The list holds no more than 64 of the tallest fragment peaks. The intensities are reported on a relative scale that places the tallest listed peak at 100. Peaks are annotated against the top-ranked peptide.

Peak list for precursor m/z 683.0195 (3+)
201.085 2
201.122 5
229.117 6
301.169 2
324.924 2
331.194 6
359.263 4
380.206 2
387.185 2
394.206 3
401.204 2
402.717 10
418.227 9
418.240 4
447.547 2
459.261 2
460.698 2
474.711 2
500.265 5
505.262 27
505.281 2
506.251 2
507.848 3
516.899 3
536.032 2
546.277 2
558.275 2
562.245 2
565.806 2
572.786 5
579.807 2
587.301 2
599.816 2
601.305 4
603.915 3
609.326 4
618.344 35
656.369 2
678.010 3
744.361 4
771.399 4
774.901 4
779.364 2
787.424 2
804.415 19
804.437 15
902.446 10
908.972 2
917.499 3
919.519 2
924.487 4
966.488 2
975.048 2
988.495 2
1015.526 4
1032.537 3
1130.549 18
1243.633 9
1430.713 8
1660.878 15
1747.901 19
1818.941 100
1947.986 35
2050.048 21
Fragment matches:
m/z 201.09: int(EA)
m/z 201.12: a(2)+
m/z 229.12: b(2)+
m/z 301.17: y(6)-NH3++
m/z 331.19: y(3)+
m/z 387.19: b(4)+
m/z 394.21: y(7)-NH3++
m/z 401.20: y(4)-NH3+
m/z 402.72: y(7)++
m/z 418.23: y(4)+
m/z 459.26: y(8)++
m/z 500.27: b(5)+
m/z 505.26: y(5)+
m/z 618.34: y(6)+
m/z 656.37: b(6)+
m/z 771.40: b(7)+
m/z 804.42: y(7)+
m/z 902.45: b(16)++
m/z 917.50: y(8)+
m/z 1015.53: b(9)+
m/z 1032.54: y(9)+
m/z 1130.55: b(10)+
m/z 1243.63: b(11)+
m/z 1660.88: y(14)+
m/z 1747.90: y(15)+
m/z 1818.94: y(16)+
m/z 1947.99: y(17)+
Best hit: VEASLRDPFDLWLSSSPK (prob. 99%)
Formula: C93H143N23O29; Calculated monoisotopic mass: 2046.0422 Da; Mass error: -2.7 ppm; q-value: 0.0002; Protein match: DNA topoisomerase 4 subunit B (parE, O54479); Protein positions: 409-426; Species: Caulobacter vibrioides; Neutral mass: 2046.037 Da; Cleavage: one end was not made by the enzyme; Order not fixed by the main ion series: P8-F9, P17-K18

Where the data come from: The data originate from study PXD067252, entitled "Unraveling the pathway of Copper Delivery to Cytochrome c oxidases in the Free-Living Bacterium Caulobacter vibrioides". Species of origin: Caulobacter vibrioides NA1000. Protease for the digest: trypsin. The instrument in this experiment was timsTOF Pro.